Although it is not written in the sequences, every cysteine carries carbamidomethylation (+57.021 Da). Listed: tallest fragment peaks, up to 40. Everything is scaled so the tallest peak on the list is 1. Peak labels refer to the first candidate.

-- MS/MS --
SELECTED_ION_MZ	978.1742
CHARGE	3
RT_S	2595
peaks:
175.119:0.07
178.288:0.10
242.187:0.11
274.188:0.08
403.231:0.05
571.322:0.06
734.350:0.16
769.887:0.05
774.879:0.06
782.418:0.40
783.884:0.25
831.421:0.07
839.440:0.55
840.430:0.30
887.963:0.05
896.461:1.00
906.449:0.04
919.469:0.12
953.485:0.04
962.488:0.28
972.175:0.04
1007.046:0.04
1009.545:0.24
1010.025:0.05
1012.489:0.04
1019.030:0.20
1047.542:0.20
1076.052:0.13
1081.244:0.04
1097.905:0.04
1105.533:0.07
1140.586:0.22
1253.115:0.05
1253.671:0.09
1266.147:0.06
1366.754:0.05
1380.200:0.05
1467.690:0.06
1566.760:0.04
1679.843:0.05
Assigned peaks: {"y1": 175.119, "y2": 274.188, "y3": 403.231, "y5": 571.322, "b16++": 734.350, "b17-H2O++": 774.879, "y7": 782.418, "b17++": 783.884, "b18-H2O++": 831.421, "y8": 839.440, "b18++": 840.430, "b19-H2O++": 887.963, "y9": 896.461, "b20-H2O++": 953.485, "b20++": 962.488, "prec-H2O+++": 972.175, "y10": 1009.545, "b21-H2O++": 1010.025, "b11": 1012.489, "b21++": 1019.030, "b22++": 1047.542, "b23++": 1076.052, "y11": 1140.586, "y12": 1253.671, "y13": 1366.754, "b16": 1467.690, "b17": 1566.760, "b18": 1679.843}
Call: SLYAGAAHGPSPTAGEVLIMLGGPNPAEVR
Confidence: 90%
Not ruled out: none
PTMs: none; Chemical formula: C129H206N36O40S; Monoisotopic mass: 2931.4913 Da; Intensity explained: 86%; Cleavages seen: 13 of 29; Species: Escherichia coli; Measured neutral mass: 2931.501 Da

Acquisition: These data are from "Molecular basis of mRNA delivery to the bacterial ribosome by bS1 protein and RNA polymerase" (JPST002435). The biological material was derived from Escherichia coli. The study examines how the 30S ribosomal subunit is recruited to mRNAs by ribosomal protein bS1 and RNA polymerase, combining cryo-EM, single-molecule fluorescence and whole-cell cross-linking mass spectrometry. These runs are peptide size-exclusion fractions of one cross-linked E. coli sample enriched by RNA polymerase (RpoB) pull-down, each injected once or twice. Sample conditions: fraction: peptide SEC fraction 6. The protease used was trypsin. Spectra from Orbitrap Fusion Lumos, fragmentation method HCD.